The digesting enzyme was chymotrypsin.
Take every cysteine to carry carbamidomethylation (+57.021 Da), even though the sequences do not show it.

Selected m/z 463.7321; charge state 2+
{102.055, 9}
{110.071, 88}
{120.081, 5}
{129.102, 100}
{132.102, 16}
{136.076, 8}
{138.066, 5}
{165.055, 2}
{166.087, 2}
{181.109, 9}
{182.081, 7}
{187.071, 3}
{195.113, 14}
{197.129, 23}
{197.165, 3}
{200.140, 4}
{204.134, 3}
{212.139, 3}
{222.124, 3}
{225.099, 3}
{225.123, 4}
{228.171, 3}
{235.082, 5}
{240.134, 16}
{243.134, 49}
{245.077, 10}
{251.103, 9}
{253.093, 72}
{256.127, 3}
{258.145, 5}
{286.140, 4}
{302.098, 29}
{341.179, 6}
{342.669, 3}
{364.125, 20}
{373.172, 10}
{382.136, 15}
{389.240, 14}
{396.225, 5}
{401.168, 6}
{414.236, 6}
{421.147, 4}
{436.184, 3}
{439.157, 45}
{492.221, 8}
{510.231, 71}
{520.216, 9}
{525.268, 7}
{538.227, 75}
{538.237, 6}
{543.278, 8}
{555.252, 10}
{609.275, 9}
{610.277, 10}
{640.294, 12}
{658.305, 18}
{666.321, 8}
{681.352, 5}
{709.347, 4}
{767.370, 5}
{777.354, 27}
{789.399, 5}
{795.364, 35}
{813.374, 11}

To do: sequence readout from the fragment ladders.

For the precursor at m/z 463.7321 in charge state 2+, the neutral mass is 925.450 Da.

y ladder from the C-terminus, baseline water + proton = 19.018:
y1 132.102: +113.084 = L/I
y3 389.240: +257.138 = a mass that would fit E + K, or R + T
y? 789.399: +400.159 = unidentified residues
The whole peptide (MH+) lies 137.06 above the last y ion, matching H

b-ion series, N-terminus onward, starting at 1.007 (a proton):
b2 253.093: +252.086 = a mass that would fit D + H
b3 382.136: +129.043 = E
b4 439.157: +57.021 = G
b5 538.227: +99.070 = V
b6 666.321: +128.094 = K
b7 795.364: +129.043 = E
Last b ion to MH+ minus water: 113.08 = L/I

b 253.093 plus y 789.399 differs from the neutral mass plus two protons by 115.03 = D

It matches HDEGVKEL, which is 925.451 Da by calculation. Telling L from I takes more than these masses.

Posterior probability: 99%
Fragment annotation: {"H immonium": 110.071, "b_5": 538.227, "b_2": 253.093, "a_5": 510.231, "y_2-H2O": 243.134, "b_4": 439.157, "b_7": 795.364, "internal DEG": 302.098, "b_7-H2O": 777.354, "b_3-H2O": 364.125, "y_1": 132.102, "internal KE-H2O": 240.134, "b_3": 382.136, "y_3": 389.240, "internal DE": 245.077, "b_5-H2O": 520.216, "E immonium": 102.055, "b_6": 666.321, "internal DEGV": 401.168, "internal EGVK": 414.236, "a_7": 767.370, "internal KE": 258.145, "y_7": 789.399, "b_2-H2O": 235.082, "internal EGV": 286.140, "b_4-H2O": 421.147, "internal VK": 228.171, "internal EG": 187.071, "a_2": 225.099}